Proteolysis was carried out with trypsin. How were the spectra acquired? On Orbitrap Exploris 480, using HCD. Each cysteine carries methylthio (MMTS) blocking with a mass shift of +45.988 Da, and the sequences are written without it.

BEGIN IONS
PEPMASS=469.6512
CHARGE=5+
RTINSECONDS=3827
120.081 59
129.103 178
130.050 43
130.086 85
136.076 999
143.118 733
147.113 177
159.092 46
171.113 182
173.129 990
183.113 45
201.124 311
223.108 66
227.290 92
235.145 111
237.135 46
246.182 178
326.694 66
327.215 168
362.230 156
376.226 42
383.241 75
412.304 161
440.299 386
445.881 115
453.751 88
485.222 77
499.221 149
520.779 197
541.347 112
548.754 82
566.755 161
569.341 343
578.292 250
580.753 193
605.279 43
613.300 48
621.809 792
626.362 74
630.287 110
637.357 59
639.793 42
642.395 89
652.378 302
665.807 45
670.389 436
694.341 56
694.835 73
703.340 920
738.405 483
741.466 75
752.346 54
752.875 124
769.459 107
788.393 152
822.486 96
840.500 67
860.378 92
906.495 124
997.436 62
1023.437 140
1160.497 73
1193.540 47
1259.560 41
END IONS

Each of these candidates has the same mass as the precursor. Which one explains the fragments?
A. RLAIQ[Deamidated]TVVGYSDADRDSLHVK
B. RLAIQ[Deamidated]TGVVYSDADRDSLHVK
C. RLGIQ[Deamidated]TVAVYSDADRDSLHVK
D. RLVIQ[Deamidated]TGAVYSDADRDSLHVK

Candidate C. How many b and y ions match? 7 for A, 9 for B, 15 for C and 11 for D.

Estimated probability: 99%
Peak labels: y1-H2O+ = 129.103 | y1-NH3+ = 130.086 | Imm-Y = 136.076 | internal LG-CO = 143.118 | y1+ = 147.113 | internal LG = 171.113 | internal TV-CO = 173.129 | internal TV-H2O = 183.113 | internal TV = 201.124 | internal HV = 237.135 | y2+ = 246.182 | b6-H2O++ = 326.694 | b3+ = 327.215 | b7-H2O++ = 376.226 | y3+ = 383.241 | a4+ = 412.304 | b4+ = 440.299 | y9++ = 520.779 | a5+ = 541.347 | b5+ = 569.341 | y10++ = 578.292 | y11-NH3++ = 613.300 | y11++ = 621.809 | a6+ = 642.395 | b6-H2O+ = 652.378 | b6+ = 670.389 | y12-H2O++ = 694.341 | y12++ = 703.340 | a7+ = 741.466 | y13++ = 752.875 | b7+ = 769.459 | y14++ = 788.393 | b8-H2O+ = 822.486 | b8+ = 840.500